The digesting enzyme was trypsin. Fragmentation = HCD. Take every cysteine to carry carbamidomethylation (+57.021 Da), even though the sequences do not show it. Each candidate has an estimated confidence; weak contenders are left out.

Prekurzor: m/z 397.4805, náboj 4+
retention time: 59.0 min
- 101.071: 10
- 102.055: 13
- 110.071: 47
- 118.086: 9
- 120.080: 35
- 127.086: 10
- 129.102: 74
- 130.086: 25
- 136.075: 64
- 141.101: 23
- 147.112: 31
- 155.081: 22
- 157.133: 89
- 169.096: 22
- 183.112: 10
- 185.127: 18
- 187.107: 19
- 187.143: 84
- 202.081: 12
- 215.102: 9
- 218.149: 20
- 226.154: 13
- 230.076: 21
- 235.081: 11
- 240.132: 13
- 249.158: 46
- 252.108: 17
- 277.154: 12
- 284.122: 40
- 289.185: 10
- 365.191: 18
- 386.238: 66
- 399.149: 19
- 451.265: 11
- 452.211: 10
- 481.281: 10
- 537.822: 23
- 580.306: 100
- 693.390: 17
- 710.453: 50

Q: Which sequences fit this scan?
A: ALNDVLNHPKVPAAK - almost certain

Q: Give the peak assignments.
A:
110.071  imm H
129.102  y1-H2O
130.086  y1-NH3
147.112  y1
157.133  a2
185.127  b2
218.149  y2
240.132  internal PAA
289.185  y3
365.191  internal LNH
386.238  y4
481.281  y9 2+
537.822  y10 2+
710.453  y7

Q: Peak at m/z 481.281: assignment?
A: m/z 481.281 is assigned as y9 2+, that is, the last 9 residues (NHPKVPAAK), charge 2+.

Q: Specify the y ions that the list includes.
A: y1, y2, y3, y4, y7, y9 and y10.

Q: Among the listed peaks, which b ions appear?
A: b2.